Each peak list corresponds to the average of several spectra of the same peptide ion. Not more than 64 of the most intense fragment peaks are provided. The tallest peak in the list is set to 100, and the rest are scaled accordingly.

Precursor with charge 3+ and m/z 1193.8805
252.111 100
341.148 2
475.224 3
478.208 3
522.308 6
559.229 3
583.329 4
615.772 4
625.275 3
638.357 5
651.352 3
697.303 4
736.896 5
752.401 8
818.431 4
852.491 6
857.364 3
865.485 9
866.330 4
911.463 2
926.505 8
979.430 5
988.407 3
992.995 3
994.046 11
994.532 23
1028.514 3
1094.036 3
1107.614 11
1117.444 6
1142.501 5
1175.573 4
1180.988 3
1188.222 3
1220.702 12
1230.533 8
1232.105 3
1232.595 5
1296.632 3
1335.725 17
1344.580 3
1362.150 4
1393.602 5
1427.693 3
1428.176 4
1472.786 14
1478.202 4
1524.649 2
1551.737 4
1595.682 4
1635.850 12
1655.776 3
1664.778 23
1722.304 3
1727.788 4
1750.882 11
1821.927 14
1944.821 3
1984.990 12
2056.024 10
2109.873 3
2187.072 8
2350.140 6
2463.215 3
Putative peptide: HNPEFTMMELYMAYADYHDLIELTESLFR (99%)
PTMs: none
Chemical formula: C162H235N37O49S3
Cleavages seen: 22 of 28
Taxon: Escherichia coli
Residues the ladder does not order: H1-N2, P3-E4, T6-M7, S26-R29
Identified fragments:
252.111 100 (b2)
341.148 2 (internal-NPE)
475.224 3 (internal-PEFT)
478.208 3 (b4)
522.308 6 (y4)
559.229 3 (b9 2+)
583.329 4 (?)
615.772 4 (b10 2+)
625.275 3 (b5)
638.357 5 (?)
651.352 3 (y5)
697.303 4 (b11 2+)
736.896 5 (y12 2+)
752.401 8 (y6)
818.431 4 (y13 2+)
852.491 6 (?)
857.364 3 (b7)
865.485 9 (y7)
866.330 4 (?)
911.463 2 (y15 2+)
926.505 8 (?)
979.430 5 (?)
988.407 3 (b8)
992.995 3 (y16 2+)
994.046 11 (?)
994.532 23 (y8)
1028.514 3 (y17 2+)
1094.036 3 (y18 2+)
1107.614 11 (y9)
1117.444 6 (b9)
1142.501 5 (?)
1175.573 4 (y19 2+)
1180.988 3 (?)
1188.222 3 (p-NH3 3+)
1220.702 12 (y10)
1230.533 8 (b10)
1232.105 3 (y20 2+)
1232.595 5 (y20 2+ isotope)
1296.632 3 (y21 2+)
1335.725 17 (y11)
1344.580 3 (?)
1362.150 4 (y22 2+)
1393.602 5 (b11)
1427.693 3 (?)
1428.176 4 (?)
1472.786 14 (y12)
1478.202 4 (y24 2+)
1524.649 2 (b12)
1551.737 4 (y25 2+)
1595.682 4 (b13)
1635.850 12 (y13)
1655.776 3 (y27-H2O 2+)
1664.778 23 (y27 2+)
1722.304 3 (?)
1727.788 4 (?)
1750.882 11 (y14)
1821.927 14 (y15)
1944.821 3 (b16)
1984.990 12 (y16)
2056.024 10 (y17)
2109.873 3 (?)
2187.072 8 (y18)
2350.140 6 (y19)
2463.215 3 (y20)

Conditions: The sample analysed here came from Escherichia coli. Fragment ions were generated by HCD.